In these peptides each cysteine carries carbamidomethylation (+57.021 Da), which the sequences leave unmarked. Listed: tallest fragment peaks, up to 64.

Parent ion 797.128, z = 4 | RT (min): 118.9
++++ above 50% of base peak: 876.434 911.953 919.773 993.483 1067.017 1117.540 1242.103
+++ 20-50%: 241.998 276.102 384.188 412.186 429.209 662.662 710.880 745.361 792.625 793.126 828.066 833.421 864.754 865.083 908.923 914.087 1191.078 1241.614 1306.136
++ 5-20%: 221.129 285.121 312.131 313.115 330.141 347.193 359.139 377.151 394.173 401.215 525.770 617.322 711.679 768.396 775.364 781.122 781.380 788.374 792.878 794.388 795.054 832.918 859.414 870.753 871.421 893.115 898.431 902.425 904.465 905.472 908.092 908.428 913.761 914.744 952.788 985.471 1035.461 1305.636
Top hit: AGSNVM[+15.9949]QTFTFYASEDKLENRGNYVAEK
ID confidence: confident
Other contenders: none
Modifications: oxidation on M6
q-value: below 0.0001
Order not shown by the fragments: A1-N4, K17-E19, N20-Y24, A26-K28
Peak identities: y(16)++ = 911.953, y(17)++ = 993.483, y(18)++ = 1067.017, y(19)++ = 1117.540, y(23)+++ = 919.773, y(15)++ = 876.434, y(20)++ = 1191.078, y(21)++ = 1241.614, b(5) = 429.209, b(5)-NH3 = 412.186, int. M[+15.9949]Q = 276.102, y(21)+++ = 828.066, p-NH3++++ iso1 = 793.126, y(17)+++ = 662.662, y(22)++ iso1 = 1306.136, y(19)+++ = 745.361, b(24)+++ = 914.087, p-H2O++++ = 792.625, y(14)++ iso1 = 833.421, y(12)++ = 710.880, y(24)+++ = 952.788, b(4) = 330.141, b(10)-H2O = 1035.461, a(5) = 401.215, p-NH3++++ = 792.878, y(18)+++ = 711.679, y(20)+++ = 794.388, y(3) = 347.193, y(13)++ = 768.396, y(14)++ = 832.918, b(4)-NH3 = 313.115, y(22)+++ = 870.753, b(4)-H2O = 312.131, y(22)++ = 1305.636, y(9)++ = 525.770, int. M[+15.9949]QT-H2O = 359.139, int. M[+15.9949]QT = 377.151

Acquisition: Sampled organism(s): Mus musculus. Recorded for this sample: material: primary hepatocytes; genotype: liver-specific Cluh knockout. Proteins were cut into peptides with trypsin. Fragmentation was carried out by HCD, with Q Exactive as the instrument.